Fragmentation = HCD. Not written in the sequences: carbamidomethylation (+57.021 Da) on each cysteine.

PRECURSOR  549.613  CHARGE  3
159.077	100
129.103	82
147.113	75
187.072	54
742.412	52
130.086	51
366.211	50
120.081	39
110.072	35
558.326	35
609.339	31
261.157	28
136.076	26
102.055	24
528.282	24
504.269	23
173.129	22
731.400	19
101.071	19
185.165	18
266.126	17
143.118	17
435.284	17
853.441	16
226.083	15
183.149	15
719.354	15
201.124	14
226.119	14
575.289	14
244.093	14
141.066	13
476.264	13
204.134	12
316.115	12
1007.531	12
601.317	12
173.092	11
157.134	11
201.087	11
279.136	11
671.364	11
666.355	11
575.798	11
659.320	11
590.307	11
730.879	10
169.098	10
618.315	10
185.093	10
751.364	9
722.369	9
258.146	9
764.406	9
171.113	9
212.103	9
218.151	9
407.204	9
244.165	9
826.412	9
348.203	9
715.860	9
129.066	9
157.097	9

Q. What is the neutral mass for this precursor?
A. 1645.817 Da = 3 × (m/z − 1.00728).

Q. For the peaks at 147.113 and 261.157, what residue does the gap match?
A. A gap of 114.044 fits asparagine (N), residue mass 114.043.

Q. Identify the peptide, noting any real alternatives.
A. DAENPLHQPSPSLNK (90%)

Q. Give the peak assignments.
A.
147.113  y1
261.157  y2
558.326  y5
742.412  y7
1007.531  y9
504.269  y9²⁺
609.339  y11²⁺
666.355  y12²⁺
730.879  y13²⁺
187.072  b2
316.115  b3
129.103  y1-H2O
130.086  y1-NH3
853.441  y8-NH3
722.369  y13-NH3²⁺
159.077  a2
157.097  int. PS-CO
173.092  int. AE-CO
173.129  int. SL-CO
185.093  int. PS
201.087  int. AE
201.124  int. SL
212.103  int. NP
226.083  int. EN-H2O
226.119  int. QP
244.093  int. EN
266.126  int. HQ
348.203  int. PLH
476.264  int. PLHQ
101.071  imm. Q
102.055  imm. E
110.072  imm. H

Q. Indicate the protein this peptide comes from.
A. Hydroxyacyl-coenzyme A dehydrogenase, mitochondrial (HADH, Q16836), residues 281 to 295.

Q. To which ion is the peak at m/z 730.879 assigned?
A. mz=730.879; ion=y13²⁺; description=the last 13 residues (ENPLHQPSPSLNK), charge 2+